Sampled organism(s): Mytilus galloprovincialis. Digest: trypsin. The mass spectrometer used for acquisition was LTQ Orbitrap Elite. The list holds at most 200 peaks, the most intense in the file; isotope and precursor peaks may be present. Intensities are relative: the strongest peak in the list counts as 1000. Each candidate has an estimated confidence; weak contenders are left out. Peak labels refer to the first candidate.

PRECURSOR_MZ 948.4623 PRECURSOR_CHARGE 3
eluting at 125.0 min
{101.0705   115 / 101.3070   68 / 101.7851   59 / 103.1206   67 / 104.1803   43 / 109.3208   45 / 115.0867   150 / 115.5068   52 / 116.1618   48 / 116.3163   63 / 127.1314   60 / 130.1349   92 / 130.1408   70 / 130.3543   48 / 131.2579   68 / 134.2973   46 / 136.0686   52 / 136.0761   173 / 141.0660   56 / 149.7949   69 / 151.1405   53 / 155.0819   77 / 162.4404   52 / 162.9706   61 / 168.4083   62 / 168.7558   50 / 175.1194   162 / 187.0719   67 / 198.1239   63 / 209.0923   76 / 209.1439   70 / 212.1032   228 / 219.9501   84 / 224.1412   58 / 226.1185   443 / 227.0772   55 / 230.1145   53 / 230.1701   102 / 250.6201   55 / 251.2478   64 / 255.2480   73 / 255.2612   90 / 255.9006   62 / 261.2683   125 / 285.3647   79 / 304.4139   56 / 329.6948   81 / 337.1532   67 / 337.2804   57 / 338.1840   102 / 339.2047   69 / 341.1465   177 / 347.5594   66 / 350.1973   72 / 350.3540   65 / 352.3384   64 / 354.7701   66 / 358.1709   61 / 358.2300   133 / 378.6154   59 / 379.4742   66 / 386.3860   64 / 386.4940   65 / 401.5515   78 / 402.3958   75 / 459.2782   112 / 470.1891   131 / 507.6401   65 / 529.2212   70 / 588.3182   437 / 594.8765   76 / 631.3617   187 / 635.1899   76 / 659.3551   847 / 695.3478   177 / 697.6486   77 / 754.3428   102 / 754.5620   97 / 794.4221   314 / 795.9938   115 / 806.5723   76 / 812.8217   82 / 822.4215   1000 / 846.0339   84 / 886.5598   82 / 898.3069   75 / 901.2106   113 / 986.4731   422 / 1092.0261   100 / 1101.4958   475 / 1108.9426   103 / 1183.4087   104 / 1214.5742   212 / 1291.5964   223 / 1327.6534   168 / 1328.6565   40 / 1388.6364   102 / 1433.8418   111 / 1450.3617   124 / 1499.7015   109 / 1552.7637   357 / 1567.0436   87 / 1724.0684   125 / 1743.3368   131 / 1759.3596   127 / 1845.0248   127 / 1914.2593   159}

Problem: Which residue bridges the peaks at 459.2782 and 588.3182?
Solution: For a gap of 129.0400, the match is glutamate (E), with residue mass 129.0426.

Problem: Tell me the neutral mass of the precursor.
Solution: The expression (m/z − 1.00728) × 3 evaluates to 2842.365 Da.

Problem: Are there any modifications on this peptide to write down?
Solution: Reportable modification: yes; a TMT 6/10/11-plex tag on the N-terminus.

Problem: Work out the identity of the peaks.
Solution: 175.1194 y1 +R, 338.1840 y2 +Y, 695.3478 y5 +TQQ, 986.4731 y7 +YQ, 1101.4958 y8 +D, 1214.5742 y9 +L, 1327.6534 y10 +I, 1552.7637 y12 +PQ, 358.2300 b1 +(+229.16)-Q, 459.2782 b2 +T, 588.3182 b3 +E, 659.3551 b4 +A, 822.4215 b5 +Y, 1291.5964 b10, 1388.6364 b11 +P, 1499.7015 b12-NH3, 631.3617 a4, 794.4221 a5, 155.0819 internal-PG, 187.0719 internal-GE, 198.1239 internal-PQ-CO, 212.1032 internal-PGG, 226.1185 internal-PQ, 230.1145 internal-QT, 339.2047 internal-PQI, 341.1465 internal-PGGE, 358.1709 internal-QTQ, 470.1891 internal-PGGEE, 101.0705 Q immonium, 136.0761 Y immonium, 230.1701 intact tag, 127.1314 reporter ion, 130.1349 reporter ion, 130.1408 reporter ion, 1328.6565 y10 13C

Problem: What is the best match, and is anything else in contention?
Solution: (+229.16)-QTEAYPGGEEPQILDYQTQQYR (confidence 0.99)

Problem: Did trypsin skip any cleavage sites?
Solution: Zero.

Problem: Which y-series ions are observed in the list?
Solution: y1, y2, y5, y7, y8, y9, y10 and y12.

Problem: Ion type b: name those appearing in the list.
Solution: b1, b2, b3, b4, b5, b10 and b11.